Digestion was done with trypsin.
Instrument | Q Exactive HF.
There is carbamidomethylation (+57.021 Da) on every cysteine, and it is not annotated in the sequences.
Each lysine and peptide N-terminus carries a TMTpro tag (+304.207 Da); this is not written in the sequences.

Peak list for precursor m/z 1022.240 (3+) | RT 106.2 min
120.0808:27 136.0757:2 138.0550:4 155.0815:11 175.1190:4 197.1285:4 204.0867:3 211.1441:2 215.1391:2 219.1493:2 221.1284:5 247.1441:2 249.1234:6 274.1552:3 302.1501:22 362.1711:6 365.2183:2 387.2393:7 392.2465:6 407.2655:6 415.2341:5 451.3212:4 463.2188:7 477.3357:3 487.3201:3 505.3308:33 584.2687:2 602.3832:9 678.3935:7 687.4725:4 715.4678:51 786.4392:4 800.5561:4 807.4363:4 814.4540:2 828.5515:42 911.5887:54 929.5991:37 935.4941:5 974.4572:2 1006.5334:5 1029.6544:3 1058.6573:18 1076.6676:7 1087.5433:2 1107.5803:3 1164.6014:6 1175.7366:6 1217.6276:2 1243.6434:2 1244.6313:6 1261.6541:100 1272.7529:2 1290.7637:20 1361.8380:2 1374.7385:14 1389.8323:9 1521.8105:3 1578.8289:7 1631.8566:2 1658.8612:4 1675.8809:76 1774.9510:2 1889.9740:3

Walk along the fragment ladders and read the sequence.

Precursor record: m/z 1022.240 | charge 3+ | neutral mass 3063.698 Da.

The y series is read from the C-terminus and starts from water plus a proton (19.018):
y1 175.1190: +156.1012 = R
y? 678.3935: +503.2745 = residues not identified by this step
y? 807.4363: +129.0428 = E
y? 935.4941: +128.0578 = Q
y? 1006.5334: +71.0393 = A
y? 1107.5803: +101.0469 = T
y? 1164.6014: +57.0211 = G
y? 1261.6541: +97.0527 = P
y? 1374.7385: +113.0844 = L/I
y? 1521.8105: +147.0720 = F
y? 1578.8289: +57.0184 = G
y? 1675.8809: +97.0520 = P
y? 1774.9510: +99.0701 = V
y? 1889.9740: +115.0230 = D
Mass difference, last y ion to MH+: 1174.73 = residues not identified by this step

b ladder, starting at 1.007 for a proton, read from the N-terminus:
b1 392.2465: +391.2392 = S with the terminal +304.21
b2 505.3308: +113.0843 = L/I
b3 602.3832: +97.0524 = P
b4 715.4678: +113.0846 = L/I
b5 828.5515: +113.0837 = L/I
b6 929.5991: +101.0476 = T
b7 1076.6676: +147.0685 = F
b8 1175.7366: +99.0690 = V
b9 1290.7637: +115.0271 = D
b10 1389.8323: +99.0686 = V

Result: SLPLLTFVDVPGFLPGTAQE(503.2745 Da)R, incomplete where a mass is shown. Mass does not tell L from I, so L stands for either.

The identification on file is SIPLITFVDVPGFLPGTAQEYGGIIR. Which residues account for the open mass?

YGGII weighs 503.274, for the gap of 503.2745.
Calculated mass 3063.697 Da; observed 3063.698 Da.

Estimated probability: 99%
Annotation:
m/z 120.0808: Imm-F
m/z 136.0757: Imm-Y
m/z 155.0815: int PG
m/z 175.1190: y1
m/z 197.1285: int VP
m/z 211.1441: int IP
m/z 215.1391: int IT
m/z 219.1493: int FV-CO
m/z 221.1284: int TF-CO
m/z 247.1441: int FV
m/z 249.1234: int TF
m/z 302.1501: int PGF
m/z 362.1711: int FVD
m/z 392.2465: b1
m/z 415.2341: int PGFL
m/z 463.2188: int TFVD
m/z 477.3357: a2
m/z 487.3201: b2-H2O
m/z 505.3308: b2
m/z 584.2687: int PGTAQE
m/z 602.3832: b3
m/z 678.3935: y6
m/z 687.4725: a4
m/z 715.4678: b4
m/z 800.5561: a5
m/z 807.4363: y7
m/z 828.5515: b5
m/z 911.5887: b6-H2O
m/z 929.5991: b6
m/z 935.4941: y8
m/z 1006.5334: y9
m/z 1058.6573: b7-H2O
m/z 1076.6676: b7
m/z 1107.5803: y10
m/z 1164.6014: y11
m/z 1175.7366: b8
m/z 1243.6434: y12-H2O
m/z 1244.6313: y12-NH3
m/z 1261.6541: y12
m/z 1272.7529: b9-H2O
m/z 1290.7637: b9
m/z 1361.8380: a10
m/z 1374.7385: y13
m/z 1389.8323: b10
m/z 1521.8105: y14
m/z 1578.8289: y15
m/z 1658.8612: y16-NH3
m/z 1675.8809: y16
m/z 1774.9510: y17
m/z 1889.9740: y18